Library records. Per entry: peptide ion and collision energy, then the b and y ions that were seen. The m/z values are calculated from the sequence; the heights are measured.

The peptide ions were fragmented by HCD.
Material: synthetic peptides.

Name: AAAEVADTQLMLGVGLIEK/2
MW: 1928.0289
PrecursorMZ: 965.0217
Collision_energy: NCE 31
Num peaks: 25
143.081 330 b2
147.113 310 y1
214.119 669 b3
276.155 290 y2
343.161 979 b4
389.239 290 y3
442.230 480 b5
502.324 170 y4
513.267 190 b6
559.345 889 y5
628.294 130 b7
658.413 200 y6
715.435 999 y7
729.341 110 b8
828.519 569 y8
857.400 130 b9
959.559 669 y9
970.484 150 b10
1072.643 420 y10
1101.525 50 b11
1200.702 190 y11
1301.750 270 y12
1416.777 360 y13
1487.814 609 y14
1586.882 180 y15

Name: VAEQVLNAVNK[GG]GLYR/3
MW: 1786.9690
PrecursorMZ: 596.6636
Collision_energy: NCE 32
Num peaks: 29
171.113 559 b2
175.119 180 y1
300.155 110 b3
338.182 290 y2
375.716 90 y5++
428.214 260 b4
432.738 120 y6++
451.266 110 y3
482.272 120 y7++
508.288 889 y4
517.791 120 y8++
527.282 160 b5
574.812 150 y9++
631.354 190 y10++
640.366 50 b6
680.888 100 y11++
744.918 40 y12++
750.426 290 y5
754.409 80 b7
807.436 30 b14++
809.439 40 y13++
825.446 80 b8
844.958 30 y14++
864.469 999 y6
963.537 440 y7
1034.574 360 y8
1148.617 579 y9
1261.701 350 y10
1360.770 80 y11

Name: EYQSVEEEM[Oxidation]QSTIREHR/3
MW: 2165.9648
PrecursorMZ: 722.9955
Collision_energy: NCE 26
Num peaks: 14
175.119 10 y1
293.113 50 b2
312.178 30 y2
421.172 50 b3
449.746 20 y7++
508.204 20 b4
513.776 30 y8++
587.293 50 y9++
651.815 110 y10++
716.336 240 y11++
780.857 999 y12++
830.391 280 y13++
873.907 789 y14++
937.937 230 y15++

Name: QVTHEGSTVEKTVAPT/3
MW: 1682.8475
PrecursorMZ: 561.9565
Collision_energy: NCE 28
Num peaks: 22
120.066 10 y1
217.118 999 y2
228.134 40 b2
288.155 80 y3
329.182 40 b3
420.696 20 b8++
422.742 10 y8++
466.241 20 b4
595.283 20 b5
598.799 10 b11++
616.366 40 y6
649.323 70 b12++
652.305 20 b6
698.857 60 b13++
728.868 30 y14++
734.376 200 b14++
739.337 40 b7
745.409 150 y7
840.385 60 b8
844.477 40 y8
939.453 40 b9
1068.496 120 b10

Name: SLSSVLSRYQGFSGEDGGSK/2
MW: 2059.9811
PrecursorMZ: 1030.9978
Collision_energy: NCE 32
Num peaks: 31
147.113 170 y1
201.123 190 b2
234.145 220 y2
288.155 70 b3
291.166 150 y3
348.188 999 y4
375.187 60 b4
463.215 360 y5
474.256 20 b5
587.340 20 b6
592.257 60 y6
649.279 220 y7
736.311 260 y8
737.831 20 y14++
794.374 80 y15++
830.473 130 b8
883.379 100 y9
887.424 100 y17++
930.940 140 y18++
940.401 250 y10
993.536 80 b9
1068.459 30 y11
1121.595 260 b10
1178.616 80 b11
1231.523 70 y12
1325.685 130 b12
1412.717 70 b13
1474.656 90 y14
1587.740 30 y15
1598.781 60 b15
1713.808 70 b16

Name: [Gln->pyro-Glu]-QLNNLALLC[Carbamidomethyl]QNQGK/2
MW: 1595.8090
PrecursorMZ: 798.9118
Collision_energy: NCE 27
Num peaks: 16
147.113 60 y1
204.134 110 y2
332.193 60 y3
339.166 90 b3
446.236 100 y4
453.209 410 b4
566.293 999 b5
574.294 100 y5
637.330 639 b6
734.325 599 y6
750.414 180 b7
847.409 539 y7
863.499 50 b8
960.493 569 y8
1031.530 629 y9
1144.614 80 y10

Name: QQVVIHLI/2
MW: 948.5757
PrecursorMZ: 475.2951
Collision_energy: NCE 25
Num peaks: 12
132.102 120 y1
245.186 310 y2
257.124 180 b2
347.237 100 y6++
353.206 220 b6++
382.245 729 y3
409.748 300 b7++
495.329 699 y4
568.345 80 b5
594.397 999 y5
693.466 609 y6
818.488 50 b7

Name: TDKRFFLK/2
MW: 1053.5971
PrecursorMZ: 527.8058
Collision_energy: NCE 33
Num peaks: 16
147.113 599 y1
217.082 50 b2
260.197 170 y2
398.211 50 b6++
407.265 30 y3
419.769 999 y6++
454.753 60 b7++
477.282 90 y7++
501.278 60 b4
554.334 20 y4
648.346 60 b5
710.435 180 y5
795.415 270 b6
838.530 110 y6
908.499 400 b7
953.557 40 y7

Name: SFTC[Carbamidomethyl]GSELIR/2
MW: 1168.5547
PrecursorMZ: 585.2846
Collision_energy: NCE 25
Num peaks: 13
175.119 140 y1
235.108 450 b2
288.203 70 y2
336.155 170 b3
401.287 60 y3
417.711 190 y7++
468.234 999 y8++
530.330 70 y4
541.769 50 y9++
617.362 130 y5
674.383 719 y6
834.414 729 y7
935.461 979 y8

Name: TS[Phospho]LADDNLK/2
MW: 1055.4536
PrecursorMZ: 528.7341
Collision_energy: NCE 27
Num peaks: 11
147.113 100 y1
260.197 30 y2
269.053 90 b2
374.240 70 y3
382.137 10 b3
394.711 20 y7++
489.267 110 y4
604.294 370 y5
675.331 999 y6
788.415 190 y7
955.413 20 y8

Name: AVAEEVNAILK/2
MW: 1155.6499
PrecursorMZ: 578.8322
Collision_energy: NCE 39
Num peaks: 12
147.113 260 y1
171.113 999 b2
242.150 170 b3
260.197 380 y2
373.281 180 y3
444.318 170 y4
500.235 20 b5
558.361 310 y5
657.429 210 y6
786.472 320 y7
915.515 180 y8
986.552 370 y9

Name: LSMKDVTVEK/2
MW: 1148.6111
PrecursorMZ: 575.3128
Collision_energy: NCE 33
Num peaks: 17
147.113 507 y1
201.123 353 b2
276.155 400 y2
375.224 138 y3
409.735 246 y7++
460.259 31 b4
475.255 369 y8++
476.271 215 y4
518.771 999 y9++
674.354 200 b6
690.367 692 y6
775.402 169 b7
818.462 569 y7
874.470 108 b8
949.502 307 y8
1003.513 46 b9
1036.534 200 y9

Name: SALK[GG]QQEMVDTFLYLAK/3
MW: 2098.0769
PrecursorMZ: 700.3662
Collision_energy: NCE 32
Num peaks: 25
147.113 130 y1
159.076 280 b2
218.150 170 y2
272.160 110 b3
321.682 30 b5++
331.234 240 y3
385.711 30 b6++
450.233 120 b7++
494.297 340 y4
514.298 100 b4
607.381 300 y5
642.357 100 b5
673.324 30 b11++
754.450 290 y6
770.416 100 b6
855.497 330 y7
899.458 240 b7
914.469 80 y14++
970.524 999 y8
971.011 40 y15++
1030.499 200 b8
1069.593 549 y9
1200.633 210 y10
1329.676 70 y11
1585.793 40 y13

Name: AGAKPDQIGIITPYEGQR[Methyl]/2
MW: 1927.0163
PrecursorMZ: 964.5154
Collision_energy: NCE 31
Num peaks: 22
189.135 70 y1
328.198 120 b4
374.215 130 y3
540.278 140 b6
668.336 110 b7
763.373 380 y6
781.420 230 b8
800.920 90 y14++
838.442 40 b9
864.421 420 y7
864.968 190 y15++
900.486 100 y16++
951.526 130 b10
977.505 450 y8
1064.610 100 b11
1090.589 120 y9
1147.611 999 y10
1165.658 40 b12
1260.695 260 y11
1388.753 190 y12
1503.780 40 y13
1600.833 889 y14